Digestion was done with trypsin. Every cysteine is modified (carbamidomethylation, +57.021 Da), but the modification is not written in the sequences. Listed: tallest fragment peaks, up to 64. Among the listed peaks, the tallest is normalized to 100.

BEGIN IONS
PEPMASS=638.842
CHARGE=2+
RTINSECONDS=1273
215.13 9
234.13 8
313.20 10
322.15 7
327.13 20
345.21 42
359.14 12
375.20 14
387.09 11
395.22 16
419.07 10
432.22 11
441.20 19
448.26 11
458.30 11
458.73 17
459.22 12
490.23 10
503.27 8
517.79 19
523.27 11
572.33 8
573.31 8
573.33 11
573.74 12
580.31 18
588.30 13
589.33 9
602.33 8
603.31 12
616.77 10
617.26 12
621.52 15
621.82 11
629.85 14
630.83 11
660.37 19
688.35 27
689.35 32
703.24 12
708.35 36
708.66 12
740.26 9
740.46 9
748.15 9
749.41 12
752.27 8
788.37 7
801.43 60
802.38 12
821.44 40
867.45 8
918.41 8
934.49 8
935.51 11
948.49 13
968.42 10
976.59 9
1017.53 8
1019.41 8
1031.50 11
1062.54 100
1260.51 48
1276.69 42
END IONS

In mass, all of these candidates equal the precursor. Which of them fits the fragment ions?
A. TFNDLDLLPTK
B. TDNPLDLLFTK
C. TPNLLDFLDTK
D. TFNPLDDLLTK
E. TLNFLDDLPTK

Answer: E

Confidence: 99%
Marked peaks:
* 1062.54 = y(9)
* 801.43 = y(7)
* 345.21 = y(3)
* 688.35 = y(6)
* 441.20 = internal DDLP
* 375.20 = internal LNF
* 948.49 = y(8)
* 459.22 = b(4)-NH3
* 573.33 = y(5)
* 523.27 = y(9)-NH3^2
* 458.30 = y(4)
* 589.33 = b(5)